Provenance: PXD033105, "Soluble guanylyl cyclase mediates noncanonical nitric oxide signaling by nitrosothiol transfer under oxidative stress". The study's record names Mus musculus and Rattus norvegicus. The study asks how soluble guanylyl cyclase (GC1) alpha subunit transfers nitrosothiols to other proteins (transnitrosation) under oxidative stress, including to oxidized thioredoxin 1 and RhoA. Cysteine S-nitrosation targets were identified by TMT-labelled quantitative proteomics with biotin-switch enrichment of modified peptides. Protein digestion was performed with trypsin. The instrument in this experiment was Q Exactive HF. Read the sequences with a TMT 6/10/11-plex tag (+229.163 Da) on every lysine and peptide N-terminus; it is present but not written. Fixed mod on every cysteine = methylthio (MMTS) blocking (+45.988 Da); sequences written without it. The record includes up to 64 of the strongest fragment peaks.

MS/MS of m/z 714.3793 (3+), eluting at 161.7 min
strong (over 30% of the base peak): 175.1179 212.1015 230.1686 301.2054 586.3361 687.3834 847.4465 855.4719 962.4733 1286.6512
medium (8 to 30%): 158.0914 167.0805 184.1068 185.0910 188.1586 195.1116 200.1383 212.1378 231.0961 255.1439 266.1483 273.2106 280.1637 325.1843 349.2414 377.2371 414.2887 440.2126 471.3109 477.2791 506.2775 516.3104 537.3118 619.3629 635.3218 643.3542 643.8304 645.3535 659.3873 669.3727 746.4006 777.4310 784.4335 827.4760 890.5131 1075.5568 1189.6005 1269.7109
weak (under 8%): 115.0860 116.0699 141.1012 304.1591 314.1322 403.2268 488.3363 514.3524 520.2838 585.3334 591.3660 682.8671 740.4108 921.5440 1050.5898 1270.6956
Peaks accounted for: 175.1179 -> y1 | 304.1591 -> y2 | 403.2268 -> y3 | 516.3104 -> y4 | 645.3535 -> y5 | 746.4006 -> y6 | 847.4465 -> y7 | 962.4733 -> y8 | 1075.5568 -> y9 | 1189.6005 -> y10 | 1286.6512 -> y11 | 643.8304 -> y11²⁺ | 301.2054 -> b1 | 414.2887 -> b2 | 471.3109 -> b3 | 586.3361 -> b4 | 687.3834 -> b5 | 784.4335 -> b6 | 855.4719 -> b7 | 158.0914 -> y1-NH3 | 635.3218 -> y11-NH3²⁺ | 669.3727 -> b5-H2O | 273.2106 -> a1 | 659.3873 -> a5 | 827.4760 -> a7 | 184.1068 -> internal-PN-CO | 212.1015 -> internal-PN | 231.0961 -> internal-TE | 266.1483 -> internal-PAP | 314.1322 -> internal-DTP | 325.1843 -> internal-PNI | 440.2126 -> internal-PNID | 230.1686 -> whole tag
Interpretation: ALGDTPAPNIDTTELVER (secure, 99%)
Calculated mass: 2140.1215 Da
Precursor error: -2.5 ppm
Bonds covered: 17 of 17
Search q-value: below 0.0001
Measured neutral mass: 2140.116 Da
Residues the ladder does not order: none